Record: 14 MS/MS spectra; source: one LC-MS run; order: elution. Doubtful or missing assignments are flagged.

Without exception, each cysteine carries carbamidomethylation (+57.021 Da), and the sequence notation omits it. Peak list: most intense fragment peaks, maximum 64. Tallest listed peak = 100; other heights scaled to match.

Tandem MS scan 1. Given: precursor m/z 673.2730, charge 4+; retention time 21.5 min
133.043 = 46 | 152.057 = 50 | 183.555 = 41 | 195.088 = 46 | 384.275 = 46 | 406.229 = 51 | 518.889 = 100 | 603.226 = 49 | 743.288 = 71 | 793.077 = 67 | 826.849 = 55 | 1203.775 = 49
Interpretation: HGPSSSHMHNTGADS[+79.9663]PSCSNGVASTK - doubtful; HGPSSS[+79.9663]HMHNTGADSPSCSNGVASTK - doubtful; HGPSS[+79.9663]SHMHNTGADSPSCSNGVASTK - doubtful; HGPS[+79.9663]SSHMHNTGADSPSCSNGVASTK - doubtful
Localization is not certain.
Ions assigned for the first candidate: b15-H3PO4 2+ (743.288) | y4 (406.229) | b2 (195.088) | imm. C(cam) (133.043)

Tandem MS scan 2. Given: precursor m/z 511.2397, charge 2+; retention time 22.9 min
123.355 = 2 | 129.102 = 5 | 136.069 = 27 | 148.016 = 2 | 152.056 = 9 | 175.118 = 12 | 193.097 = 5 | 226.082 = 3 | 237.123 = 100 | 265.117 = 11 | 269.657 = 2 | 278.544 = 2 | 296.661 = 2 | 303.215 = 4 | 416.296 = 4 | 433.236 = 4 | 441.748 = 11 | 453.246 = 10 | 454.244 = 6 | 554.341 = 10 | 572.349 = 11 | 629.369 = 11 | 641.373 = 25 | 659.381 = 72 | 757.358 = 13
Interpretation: TYSSS[+79.9663]LKR - tentative; TYSS[+79.9663]SLKR - tentative; TYS[+79.9663]SSLKR - doubtful
Localization is not certain.
Ions assigned for the first candidate: a2 (237.123) | y6-H3PO4 (659.381) | y6 (757.358) | y1 (175.118) | b2 (265.117) | y5-H3PO4 (572.349) | y3 (416.296) | y2 (303.215)

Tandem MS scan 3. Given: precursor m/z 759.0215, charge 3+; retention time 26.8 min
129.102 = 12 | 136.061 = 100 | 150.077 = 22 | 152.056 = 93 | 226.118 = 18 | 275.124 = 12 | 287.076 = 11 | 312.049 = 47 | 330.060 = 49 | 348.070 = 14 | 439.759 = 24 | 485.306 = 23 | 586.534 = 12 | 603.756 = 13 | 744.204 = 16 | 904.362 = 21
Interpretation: HHQEEDAGPTQPS[+79.9663]PAKPQLK - tentative; HHQEEDAGPT[+79.9663]QPSPAKPQLK - doubtful
Localization is not certain.
Ions assigned for the first candidate: y4 (485.306) | b8 (904.362) | b2 (275.124) | y1-H2O (129.102)

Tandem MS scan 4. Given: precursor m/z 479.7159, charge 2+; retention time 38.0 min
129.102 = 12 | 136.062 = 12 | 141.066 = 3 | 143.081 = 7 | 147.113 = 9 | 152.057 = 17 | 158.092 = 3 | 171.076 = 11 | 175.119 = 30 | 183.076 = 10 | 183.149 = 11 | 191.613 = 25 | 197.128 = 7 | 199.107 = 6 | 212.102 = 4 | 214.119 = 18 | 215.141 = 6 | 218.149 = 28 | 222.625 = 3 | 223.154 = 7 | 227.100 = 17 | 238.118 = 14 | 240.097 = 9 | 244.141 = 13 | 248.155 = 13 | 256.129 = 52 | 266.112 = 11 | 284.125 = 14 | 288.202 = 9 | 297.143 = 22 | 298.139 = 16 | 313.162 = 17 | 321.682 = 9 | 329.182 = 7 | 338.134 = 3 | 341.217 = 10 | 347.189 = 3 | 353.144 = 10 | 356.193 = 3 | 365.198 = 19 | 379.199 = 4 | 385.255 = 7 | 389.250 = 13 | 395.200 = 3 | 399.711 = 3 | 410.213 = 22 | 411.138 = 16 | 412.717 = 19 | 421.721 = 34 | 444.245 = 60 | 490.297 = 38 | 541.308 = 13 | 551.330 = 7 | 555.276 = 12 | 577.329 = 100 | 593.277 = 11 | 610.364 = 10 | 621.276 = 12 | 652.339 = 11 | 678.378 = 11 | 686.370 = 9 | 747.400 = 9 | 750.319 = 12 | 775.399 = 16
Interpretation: [+42.0106]-AS[+79.9663]TSTTIR - confident
Mods: acetylation on the N-terminus and phosphorylation on S2; Formula: C35H64N11O18P; Calculated monoisotopic mass: 957.4168 Da; Bond coverage: 6 of 7; Residues whose order the peaks leave open: A1-S2
Ions assigned: y5 (577.329) | y4 (490.297) | y1 (175.119) | b3-H3PO4 (284.125) | y3 (389.250) | y6 (678.378) | b2-H3PO4 (183.076) | y7-H3PO4 (747.400) | y2 (288.202) | y1-NH3 (158.092)

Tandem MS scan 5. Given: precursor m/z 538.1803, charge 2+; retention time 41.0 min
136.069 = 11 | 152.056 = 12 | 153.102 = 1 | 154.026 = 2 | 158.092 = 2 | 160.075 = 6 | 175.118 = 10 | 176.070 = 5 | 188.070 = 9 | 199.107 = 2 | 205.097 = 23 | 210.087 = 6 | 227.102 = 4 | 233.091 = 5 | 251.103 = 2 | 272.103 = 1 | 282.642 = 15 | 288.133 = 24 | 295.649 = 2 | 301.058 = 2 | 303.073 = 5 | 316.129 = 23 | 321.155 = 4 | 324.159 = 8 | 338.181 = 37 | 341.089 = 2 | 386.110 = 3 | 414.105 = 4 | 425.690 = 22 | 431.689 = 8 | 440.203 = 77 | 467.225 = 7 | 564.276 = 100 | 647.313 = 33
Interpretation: S[+79.9663]YT[+79.9663]PEYR - confident
Mods: phosphorylation on S1 and phosphorylation on T3; Formula: C41H60N10O20P2; Calculated monoisotopic mass: 1074.3461 Da; Bond coverage: 4 of 6; Residues whose order the peaks leave open: S1-T3
Ions assigned: y4 (564.276) | y2 (338.181) | y5-H3PO4 (647.313) | y4 2+ (282.642) | y1 (175.118) | y5-H3PO4 2+ (324.159) | y3 (467.225) | a2 (303.073) | b2-H3PO4 (233.091) | b3-H3PO4 (414.105) | int PE (227.102) | y2-NH3 (321.155) | int PE-CO (199.107) | y1-NH3 (158.092)

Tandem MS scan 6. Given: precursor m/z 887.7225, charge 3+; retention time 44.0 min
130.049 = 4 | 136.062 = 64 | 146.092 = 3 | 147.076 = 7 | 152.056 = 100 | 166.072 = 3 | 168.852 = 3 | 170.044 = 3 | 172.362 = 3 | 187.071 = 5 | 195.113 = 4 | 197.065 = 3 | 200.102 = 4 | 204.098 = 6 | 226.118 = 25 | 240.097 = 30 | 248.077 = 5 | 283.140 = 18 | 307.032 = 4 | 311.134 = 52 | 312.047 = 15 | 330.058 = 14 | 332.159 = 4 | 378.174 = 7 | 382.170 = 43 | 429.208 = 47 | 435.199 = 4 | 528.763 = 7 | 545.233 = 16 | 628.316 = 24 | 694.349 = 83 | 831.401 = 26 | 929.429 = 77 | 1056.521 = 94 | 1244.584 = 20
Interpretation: QQAAYYAQTS[+79.9663]PQGMPQHPPAPQGQ - leaning; QQAAYYAQT[+79.9663]SPQGMPQHPPAPQGQ - doubtful; QQAAYY[+79.9663]AQTSPQGMPQHPPAPQGQ - doubtful
Localization is not certain.
Ions assigned for the first candidate: y10 (1056.521) | y7 (694.349) | b3-NH3 (311.134) | y4 (429.208) | b4-NH3 (382.170) | b2-NH3 (240.097) | y8 (831.401) | int PQ (226.118) | int PQHPPA (628.316) | y12 (1244.584) | int PQG (283.140) | b5-NH3 (545.233) | y10 2+ (528.763) | y1 (147.076) | y2 (204.098) | y2-NH3 (187.071) | y1-NH3 (130.049) | int QA (200.102) | int PP (195.113) | y3 (332.159)

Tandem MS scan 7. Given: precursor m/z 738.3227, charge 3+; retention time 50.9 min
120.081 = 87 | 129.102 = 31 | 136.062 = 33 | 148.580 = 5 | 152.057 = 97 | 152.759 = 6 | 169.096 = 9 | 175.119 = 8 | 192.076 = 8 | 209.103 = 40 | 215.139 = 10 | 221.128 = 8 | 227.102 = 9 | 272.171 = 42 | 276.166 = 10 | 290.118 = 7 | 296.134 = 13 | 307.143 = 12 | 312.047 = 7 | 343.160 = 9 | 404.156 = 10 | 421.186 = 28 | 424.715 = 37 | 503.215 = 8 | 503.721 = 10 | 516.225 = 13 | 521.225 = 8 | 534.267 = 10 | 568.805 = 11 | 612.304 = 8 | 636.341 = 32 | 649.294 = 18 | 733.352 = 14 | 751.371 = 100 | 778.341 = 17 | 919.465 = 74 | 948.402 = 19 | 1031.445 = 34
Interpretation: AHSLGGLDPAFTS[+79.9663]TEDLNCK - leaning; AHSLGGLDPAFT[+79.9663]STEDLNCK - doubtful; AHSLGGLDPAFTST[+79.9663]EDLNCK - doubtful
Localization is not certain.
Ions assigned for the first candidate: b8 (751.371) | imm. F (120.081) | b10 (919.465) | b2 (209.103) | b9 2+ (424.715) | b7 (636.341) | y1-H2O (129.102) | y3 (421.186) | y8-H3PO4 (948.402) | y5 (649.294) | y6 (778.341) | b8-H2O (733.352) | b3 (296.134) | y2 (307.143) | y3-NH3 (404.156) | y4 (534.267) | int DLN (343.160) | int PA (169.096) | y2-NH3 (290.118)

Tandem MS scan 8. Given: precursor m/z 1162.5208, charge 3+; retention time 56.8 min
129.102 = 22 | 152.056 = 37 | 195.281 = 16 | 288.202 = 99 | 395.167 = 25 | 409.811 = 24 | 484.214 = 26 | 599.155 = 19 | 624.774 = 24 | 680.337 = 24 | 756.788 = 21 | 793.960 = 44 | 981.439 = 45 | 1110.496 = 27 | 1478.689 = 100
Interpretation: GS[+79.9663]GTGAAGASDTTIKPNPENTGPTLEWDNYDLR - doubtful; GSGT[+79.9663]GAAGASDTTIKPNPENTGPTLEWDNYDLR - doubtful; GSGTGAAGAS[+79.9663]DTTIKPNPENTGPTLEWDNYDLR - doubtful; GSGTGAAGASDTT[+79.9663]IKPNPENTGPTLEWDNYDLR - doubtful
Localization is not certain.
Ions assigned for the first candidate: y12 (1478.689) | y2 (288.202) | y7 (981.439) | y8 (1110.496) | b7-H3PO4 (484.214) | y5 (680.337)

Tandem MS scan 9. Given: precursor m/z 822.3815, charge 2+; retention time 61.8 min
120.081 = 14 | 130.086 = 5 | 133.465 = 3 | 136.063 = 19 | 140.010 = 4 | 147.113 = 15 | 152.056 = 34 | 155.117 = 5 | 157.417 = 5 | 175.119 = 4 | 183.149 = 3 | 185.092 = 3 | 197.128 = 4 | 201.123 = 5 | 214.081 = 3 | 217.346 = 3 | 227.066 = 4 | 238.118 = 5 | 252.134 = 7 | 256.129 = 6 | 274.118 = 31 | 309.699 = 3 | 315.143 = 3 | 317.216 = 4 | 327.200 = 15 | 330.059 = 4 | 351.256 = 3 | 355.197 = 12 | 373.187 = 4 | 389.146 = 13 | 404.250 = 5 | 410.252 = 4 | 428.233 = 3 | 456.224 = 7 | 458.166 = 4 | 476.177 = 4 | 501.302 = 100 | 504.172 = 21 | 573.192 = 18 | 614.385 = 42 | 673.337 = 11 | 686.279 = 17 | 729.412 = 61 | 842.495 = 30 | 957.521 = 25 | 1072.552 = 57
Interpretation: LSS[+79.9663]GFDDIDLPSAVK - confident
Mods: phosphorylation on S3; Formula: C69H111N16O28P; Calculated monoisotopic mass: 1642.7491 Da; Bond coverage: 10 of 14; Residues whose order the peaks leave open: L1-S2, S3-F5, A13-V14
Ions assigned: y5 (501.302) | y7 (729.412) | y10 (1072.552) | y6 (614.385) | y8 (842.495) | y9 (957.521) | y1 (147.113) | imm. F (120.081) | int PSAV (355.197) | y13-H3PO4 2+ (673.337) | int PSA (256.129) | y4 (404.250) | b2 (201.123) | int PSA-H2O (238.118) | y1-NH3 (130.086) | y3 (317.216) | int PS (185.092)

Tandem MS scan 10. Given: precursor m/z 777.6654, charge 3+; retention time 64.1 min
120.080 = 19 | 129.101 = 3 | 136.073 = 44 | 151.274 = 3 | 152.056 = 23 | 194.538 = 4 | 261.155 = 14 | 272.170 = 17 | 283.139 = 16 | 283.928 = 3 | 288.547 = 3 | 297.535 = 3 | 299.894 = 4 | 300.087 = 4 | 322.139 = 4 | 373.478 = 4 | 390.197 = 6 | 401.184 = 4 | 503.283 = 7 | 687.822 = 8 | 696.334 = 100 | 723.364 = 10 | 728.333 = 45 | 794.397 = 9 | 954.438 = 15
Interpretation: SAYPGQITS[+79.9663]NMFCAGYLEGGK - tentative; SAYPGQIT[+79.9663]SNMFCAGYLEGGK - doubtful; S[+79.9663]AYPGQITSNMFCAGYLEGGK - doubtful
Localization is not certain.
Ions assigned for the first candidate: imm. Y (136.073) | imm. F (120.080) | int PGQ (283.139) | y9 (954.438) | y3 (261.155) | y7 (723.364) | y8 (794.397) | y5 (503.283) | y4 (390.197) | b4-H2O (401.184) | b3 (322.139) | y1-H2O (129.101)

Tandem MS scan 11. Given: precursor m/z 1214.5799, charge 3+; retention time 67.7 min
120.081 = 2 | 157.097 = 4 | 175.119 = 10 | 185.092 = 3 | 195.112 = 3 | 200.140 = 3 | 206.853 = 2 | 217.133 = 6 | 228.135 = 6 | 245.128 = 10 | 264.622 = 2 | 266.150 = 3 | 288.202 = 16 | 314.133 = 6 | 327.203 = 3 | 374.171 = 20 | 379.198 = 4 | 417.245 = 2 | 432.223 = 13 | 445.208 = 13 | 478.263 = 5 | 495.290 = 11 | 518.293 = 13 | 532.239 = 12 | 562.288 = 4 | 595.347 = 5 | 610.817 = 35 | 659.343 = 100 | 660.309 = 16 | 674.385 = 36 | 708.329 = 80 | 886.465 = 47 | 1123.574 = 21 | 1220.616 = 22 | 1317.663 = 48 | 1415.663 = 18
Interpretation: QVVSVVQDEEVGLPFEASPESPPPAS[+79.9663]PDGVTEIR - fairly confident
Mods: phosphorylation on S26; Formula: C156H246N39O59P; Calculated monoisotopic mass: 3640.7186 Da; Bond coverage: 9 of 33; Residues whose order the peaks leave open: Q1-V2, S4-S21, P22-S26, P27-D28, G29-V30
Ions assigned: y13-H3PO4 2+ (659.343) | y13 2+ (708.329) | y13-H3PO4 (1317.663) | y8 (886.465) | y6 (674.385) | y12-H3PO4 2+ (610.817) | y12-H3PO4 (1220.616) | y11-H3PO4 (1123.574) | int PFE (374.171) | y13 (1415.663) | y2 (288.202) | y4 (518.293) | int PFEA (445.208) | int PFEAS (532.239) | b5-H2O (495.290) | y1 (175.119) | int PF (245.128) | int PF-CO (217.133) | b2 (228.135) | int SPE (314.133) | b6-NH3 (595.347) | int SPPP (379.198) | int VG (157.097) | y11-H3PO4 2+ (562.288) | int SP (185.092) | b3 (327.203) | a2 (200.140) | int PP (195.112) | int PPA (266.150) | y3 (417.245) | imm. F (120.081)

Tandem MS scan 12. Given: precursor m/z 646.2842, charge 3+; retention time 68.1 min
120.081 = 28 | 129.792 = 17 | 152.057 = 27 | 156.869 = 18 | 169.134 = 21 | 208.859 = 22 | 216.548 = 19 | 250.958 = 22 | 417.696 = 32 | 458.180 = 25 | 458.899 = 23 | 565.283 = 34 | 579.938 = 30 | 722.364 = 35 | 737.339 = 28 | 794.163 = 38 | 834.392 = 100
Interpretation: T[+79.9663]PVS[+79.9663]PVKFSPGDFWGR - doubtful; TPVS[+79.9663]PVKFS[+79.9663]PGDFWGR - doubtful; T[+79.9663]PVSPVKFS[+79.9663]PGDFWGR - doubtful
Localization is not certain.
Ions assigned for the first candidate: y7 (834.392) | y4 (565.283) | y7 2+ (417.696) | imm. F (120.081) | y6 (737.339)

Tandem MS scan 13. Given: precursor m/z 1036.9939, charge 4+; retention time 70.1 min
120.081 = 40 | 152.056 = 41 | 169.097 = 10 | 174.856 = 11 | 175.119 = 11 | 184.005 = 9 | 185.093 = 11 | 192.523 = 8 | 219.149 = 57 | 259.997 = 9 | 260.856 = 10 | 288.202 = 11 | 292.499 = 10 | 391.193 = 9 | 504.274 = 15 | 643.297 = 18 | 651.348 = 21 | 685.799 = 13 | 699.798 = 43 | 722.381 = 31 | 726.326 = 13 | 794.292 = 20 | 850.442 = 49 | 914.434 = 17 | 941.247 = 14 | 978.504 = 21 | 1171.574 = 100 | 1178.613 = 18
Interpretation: VFPSEITDTVAASTAQSPGMNLSHSASS[+79.9663]LSLQQAFSELR - doubtful; VFPSEITDTVAASTAQSPGMNLSHSAS[+79.9663]SLSLQQAFSELR - doubtful; VFPSEITDTVAASTAQSPGMNLSHS[+79.9663]ASSLSLQQAFSELR - doubtful; VFPSEITDTVAASTAQSPGMNLS[+79.9663]HSASSLSLQQAFSELR - doubtful
Localization is not certain.
Ions assigned for the first candidate: y22-H3PO4 2+ (1171.574) | a2 (219.149) | y7 (850.442) | imm. F (120.081) | y6 (722.381) | y8 (978.504) | y5 (651.348) | y17 3+ (643.297) | y10 (1178.613) | y4 (504.274) | int PS (185.093) | y2 (288.202) | y1 (175.119)

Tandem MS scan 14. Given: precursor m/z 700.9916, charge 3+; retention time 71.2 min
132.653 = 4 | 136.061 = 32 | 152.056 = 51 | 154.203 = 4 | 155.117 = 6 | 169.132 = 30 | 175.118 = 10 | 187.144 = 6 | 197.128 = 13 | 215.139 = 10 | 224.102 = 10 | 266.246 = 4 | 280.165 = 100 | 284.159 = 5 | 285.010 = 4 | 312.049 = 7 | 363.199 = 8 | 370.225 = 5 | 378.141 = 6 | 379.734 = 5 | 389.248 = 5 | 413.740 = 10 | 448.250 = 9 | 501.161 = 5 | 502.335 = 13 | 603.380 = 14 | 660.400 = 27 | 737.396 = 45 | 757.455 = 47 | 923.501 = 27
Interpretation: S[+79.9663]PLTILQDDNS[+79.9663]PGTLTLR - fairly confident
Mods: phosphorylation on S1 and phosphorylation on S11; Formula: C83H143N23O36P2; Calculated monoisotopic mass: 2099.9541 Da; Bond coverage: 7 of 17; Residues whose order the peaks leave open: S1-L3, T4-S11, T16-L17
Ions assigned: b3-H3PO4 (280.165) | y7 (757.455) | y6 (660.400) | y5 (603.380) | y4 (502.335) | int LT-H2O (197.128) | int LT (215.139) | y8-H3PO4 2+ (413.740) | y1 (175.118) | b3 (378.141) | int LT-CO (187.144) | y3 (389.248) | y7-H2O 2+ (370.225)

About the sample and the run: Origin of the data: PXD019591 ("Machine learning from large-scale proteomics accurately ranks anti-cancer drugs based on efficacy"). Material from Homo sapiens was analysed. Experimental condition: material: cancer cell line. The digestion used trypsin. The instrument was Q Exactive Plus.